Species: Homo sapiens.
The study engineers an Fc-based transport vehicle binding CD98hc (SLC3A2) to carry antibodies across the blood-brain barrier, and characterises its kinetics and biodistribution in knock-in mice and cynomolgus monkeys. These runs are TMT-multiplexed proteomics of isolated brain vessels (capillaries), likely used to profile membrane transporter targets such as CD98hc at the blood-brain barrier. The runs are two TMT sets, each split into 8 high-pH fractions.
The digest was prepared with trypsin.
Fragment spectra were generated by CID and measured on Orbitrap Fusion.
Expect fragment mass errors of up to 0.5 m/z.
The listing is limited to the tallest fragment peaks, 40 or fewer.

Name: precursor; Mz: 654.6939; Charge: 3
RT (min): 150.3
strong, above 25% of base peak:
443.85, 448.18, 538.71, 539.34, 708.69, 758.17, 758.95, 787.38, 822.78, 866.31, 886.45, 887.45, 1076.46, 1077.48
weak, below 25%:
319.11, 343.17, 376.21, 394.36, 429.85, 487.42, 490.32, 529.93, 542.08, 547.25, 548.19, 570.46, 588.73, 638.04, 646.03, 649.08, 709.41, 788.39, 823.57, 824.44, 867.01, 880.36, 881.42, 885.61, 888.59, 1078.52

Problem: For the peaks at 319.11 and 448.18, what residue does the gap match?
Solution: The gap is 129.07, which matches glutamate (E), residue mass 129.04.

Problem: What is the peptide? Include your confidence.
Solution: (+229.16)-TVGWNVPVGYLVESGR
Estimated confidence: very high

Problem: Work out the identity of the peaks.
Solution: [(319.11, "y3+"), (394.36, "b5++"), (443.85, "b6++"), (448.18, "y4+"), (490.32, "y9++"), (529.93, "y10-H2O++"), (538.71, "y10++"), (542.08, "b8++"), (547.25, "y5+"), (548.19, "y5+ isotope"), (570.46, "b9++"), (588.73, "y11++"), (708.69, "b11++"), (758.17, "b12++"), (787.38, "b5+"), (788.39, "b5+ isotope"), (822.78, "b13++"), (866.31, "b14++"), (880.36, "y8+"), (881.42, "y8+ isotope"), (885.61, "b15-H2O++"), (886.45, "b6+"), (1076.46, "y10+")]

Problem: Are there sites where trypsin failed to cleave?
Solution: Zero.

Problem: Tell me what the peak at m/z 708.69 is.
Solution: That's b11++ at m/z 708.69, in other words the first 11 residues (TVGWNVPVGYL), charge 2+.

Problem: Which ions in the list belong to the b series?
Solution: b5, b6, b8, b9, b11, b12, b13 and b14.

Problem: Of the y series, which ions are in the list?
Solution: y3, y4, y5, y8, y9, y10 and y11.